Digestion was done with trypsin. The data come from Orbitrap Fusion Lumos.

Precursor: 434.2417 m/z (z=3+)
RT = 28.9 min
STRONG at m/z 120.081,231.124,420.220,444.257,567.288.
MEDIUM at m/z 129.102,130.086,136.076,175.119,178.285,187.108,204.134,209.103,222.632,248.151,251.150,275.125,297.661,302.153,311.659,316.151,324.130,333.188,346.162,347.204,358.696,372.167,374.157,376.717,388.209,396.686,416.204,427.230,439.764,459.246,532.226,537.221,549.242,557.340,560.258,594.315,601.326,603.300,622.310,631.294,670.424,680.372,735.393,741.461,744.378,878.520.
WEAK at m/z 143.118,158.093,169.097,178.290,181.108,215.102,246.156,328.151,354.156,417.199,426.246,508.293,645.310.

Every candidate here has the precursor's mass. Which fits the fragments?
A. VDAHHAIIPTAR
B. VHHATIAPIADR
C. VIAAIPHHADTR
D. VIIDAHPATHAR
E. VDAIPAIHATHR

It is A, VDAHHAIIPTAR. Matched fragment ions of the b and y series: 17 for A, 2 for B, 3 for C, 3 for D and 4 for E.

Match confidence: 99%
Annotated peaks: 158.09 [y1-NH3], 175.12 [y1], 187.11 [a2], 215.10 [b2], 222.63 [y4^2], 246.16 [y2], 316.15 [b6^2], 324.13 [internal-DAH], 346.16 [internal-AHH], 347.20 [y3], 417.20 [internal-AHHA], 426.25 [y4-H2O], 427.23 [y4-NH3], 439.76 [y8^2], 444.26 [y4], 508.29 [y9^2], 557.34 [y5], 560.26 [b5], 601.33 [y11^2], 603.30 [a6], 631.29 [b6], 670.42 [y6], 741.46 [y7], 744.38 [b7], 878.52 [y8]
Probably mixed in: IHHAYLFSGTR [z=3] - 251.15 [b2], 333.19 [y3], 388.21 [b3], 420.22 [y4], 459.25 [b4], 567.29 [y5], 622.31 [b5], 680.37 [y6], 735.39 [b6]